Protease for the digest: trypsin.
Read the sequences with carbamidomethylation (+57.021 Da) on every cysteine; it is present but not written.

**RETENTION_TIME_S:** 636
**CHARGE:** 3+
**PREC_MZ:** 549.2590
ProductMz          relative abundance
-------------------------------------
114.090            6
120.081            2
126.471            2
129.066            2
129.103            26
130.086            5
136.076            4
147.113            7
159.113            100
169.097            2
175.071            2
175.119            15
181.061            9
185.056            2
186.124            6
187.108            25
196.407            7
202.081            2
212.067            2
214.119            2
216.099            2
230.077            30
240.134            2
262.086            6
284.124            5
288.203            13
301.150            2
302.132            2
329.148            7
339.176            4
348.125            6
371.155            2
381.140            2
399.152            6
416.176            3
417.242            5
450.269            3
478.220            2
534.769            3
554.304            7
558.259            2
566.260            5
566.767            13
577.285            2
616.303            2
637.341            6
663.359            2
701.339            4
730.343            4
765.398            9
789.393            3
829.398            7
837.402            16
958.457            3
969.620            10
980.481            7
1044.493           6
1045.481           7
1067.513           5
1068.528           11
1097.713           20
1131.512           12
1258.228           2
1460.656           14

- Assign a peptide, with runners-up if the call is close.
  SVDNVSSQQM(+15.99)HEIR, almost certain

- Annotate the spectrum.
  175.119 (y1), 288.203 (y2), 417.242 (y3), 554.304 (y4), 701.339 (y5), 829.398 (y6), 1044.493 (y8), 1131.512 (y9), 566.260 (y9++), 730.343 (y12++), 187.108 (b2), 302.132 (b3), 416.176 (b4), 637.341 (y5-CH4SO), 765.398 (y6-CH4SO), 169.097 (b2-H2O), 284.124 (b3-H2O), 399.152 (b4-NH3), 159.113 (a2), 175.071 (internal SS), 186.124 (internal NV-CO), 202.081 (internal DN-CO), 214.119 (internal NV), 216.099 (internal SQ), 230.077 (internal DN), 301.150 (internal NVS), 329.148 (internal VDN)

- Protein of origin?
  60S acidic ribosomal protein P0 (SMACR_00356, A0A8S8ZQ76), residues 29 to 42.

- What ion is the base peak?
  m/z 159.113, ion a2, the first 2 residues (SV), charge 1+, minus CO.